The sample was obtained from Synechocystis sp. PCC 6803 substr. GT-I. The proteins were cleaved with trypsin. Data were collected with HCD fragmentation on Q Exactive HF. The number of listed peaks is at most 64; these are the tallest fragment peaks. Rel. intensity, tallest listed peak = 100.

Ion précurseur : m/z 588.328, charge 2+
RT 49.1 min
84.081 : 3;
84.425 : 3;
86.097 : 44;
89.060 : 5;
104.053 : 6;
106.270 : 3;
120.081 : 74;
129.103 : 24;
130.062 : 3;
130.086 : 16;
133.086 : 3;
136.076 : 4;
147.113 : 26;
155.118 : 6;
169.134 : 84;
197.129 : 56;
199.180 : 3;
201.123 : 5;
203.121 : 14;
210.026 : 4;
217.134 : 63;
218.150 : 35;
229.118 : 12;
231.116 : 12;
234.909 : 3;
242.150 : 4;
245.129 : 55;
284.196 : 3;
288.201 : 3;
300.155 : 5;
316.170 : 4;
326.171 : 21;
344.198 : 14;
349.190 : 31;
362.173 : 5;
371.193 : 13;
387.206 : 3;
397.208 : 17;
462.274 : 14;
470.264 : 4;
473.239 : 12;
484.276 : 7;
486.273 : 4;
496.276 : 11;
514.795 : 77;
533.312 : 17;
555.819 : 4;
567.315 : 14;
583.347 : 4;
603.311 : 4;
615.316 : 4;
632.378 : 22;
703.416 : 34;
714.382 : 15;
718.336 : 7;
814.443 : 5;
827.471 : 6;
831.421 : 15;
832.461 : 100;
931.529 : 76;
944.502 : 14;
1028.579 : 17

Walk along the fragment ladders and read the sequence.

In neutral form, the 2+ precursor at m/z 588.328 has a mass of 1174.641 Da.

Here is the y series, read from the C-terminus and starting from water plus a proton (19.018):
y1 147.113: +128.095 = K
y2 218.150: +71.037 = A
y3 349.190: +131.040 = M
y4 462.274: +113.084 = L/I
y5 533.312: +71.038 = A
y6 632.378: +99.066 = V
y7 703.416: +71.038 = A
y8 832.461: +129.045 = E
y9 931.529: +99.068 = V
y10 1028.579: +97.050 = P
Remainder from the last y ion to MH+: 147.07 = F

Start at 1.007 (a proton) and follow the b series from the N-terminus:
b2 245.129: +244.122 = maybe F + P, or L/I + M; order not shown
b3 344.198: +99.069 = V
b4 473.239: +129.041 = E
b? 714.382: +241.143 = maybe L/I + Q; order not shown
b? 827.471: +113.089 = L/I
From the final b ion to the full peptide (MH+, water subtracted): 330.17 = a stretch that the mass alone does not identify

Result: FPVEAVAIMAK, 1174.642 Da (calculated). The mass differences alone cannot distinguish L from I.

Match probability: 99%
Interpreted peaks:
* 147.113 = y1
* 218.150 = y2
* 349.190 = y3
* 462.274 = y4
* 533.312 = y5
* 632.378 = y6
* 703.416 = y7
* 832.461 = y8
* 931.529 = y9
* 1028.579 = y10
* 514.795 = y10^2
* 245.129 = b2
* 344.198 = b3
* 473.239 = b4
* 714.382 = b7
* 827.471 = b8
* 129.103 = y1-H2O
* 130.086 = y1-NH3
* 201.123 = y2-NH3
* 814.443 = y8-H2O
* 217.134 = a2
* 169.134 = internal PV-CO
* 197.129 = internal PV
* 229.118 = internal VE
* 242.150 = internal AVA
* 284.196 = internal VAI
* 300.155 = internal VEA
* 316.170 = internal AIM
* 326.171 = internal PVE
* 371.193 = internal EAVA
* 387.206 = internal AIMA
* 397.208 = internal PVEA
* 496.276 = internal PVEAV
* 567.315 = internal PVEAVA
* 84.081 = imm. K-NH3
* 86.097 = imm. L/I
* 104.053 = imm. M
* 120.081 = imm. F